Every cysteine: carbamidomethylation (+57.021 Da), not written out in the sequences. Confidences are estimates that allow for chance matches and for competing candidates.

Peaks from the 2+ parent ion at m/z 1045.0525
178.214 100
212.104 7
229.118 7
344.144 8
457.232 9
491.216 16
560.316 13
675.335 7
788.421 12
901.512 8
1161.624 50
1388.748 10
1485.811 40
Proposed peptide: LDLDFPNLPYLLDGK[GG]NK, secure, 98%
Modifications: a diglycine remnant of ubiquitin on K15 | Mass error: +0.6 ppm | Intensity explained: 65% | Precursor neutral mass: 2088.090 Da | Order taken from the database: L1-D2, L3-D4, N7-L8, P9-Y10, G14-K17
Annotated peaks:
- int PN, 212.104
- b2, 229.118
- int DLD, 344.144
- b4, 457.232
- int DLDF, 491.216
- y4, 560.316
- y5, 675.335
- y6, 788.421
- y7, 901.512
- y9, 1161.624
- y11, 1388.748
- y12, 1485.811

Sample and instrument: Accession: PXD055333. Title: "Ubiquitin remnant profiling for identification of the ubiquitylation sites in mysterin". Organism(s): Homo sapiens. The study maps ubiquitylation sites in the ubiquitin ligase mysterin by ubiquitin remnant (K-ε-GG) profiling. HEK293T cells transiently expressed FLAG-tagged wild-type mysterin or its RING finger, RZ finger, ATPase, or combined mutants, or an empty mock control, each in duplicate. Conditions of this sample: strain: HEK293T; material: cells; genotype: mysterin RING finger mutant (H4014N) overexpression; extract: K-ε-GG ubiquitin remnant peptide enrichment. The digestion used trypsin. The instrument was Orbitrap Fusion Lumos, and the fragmentation method was HCD.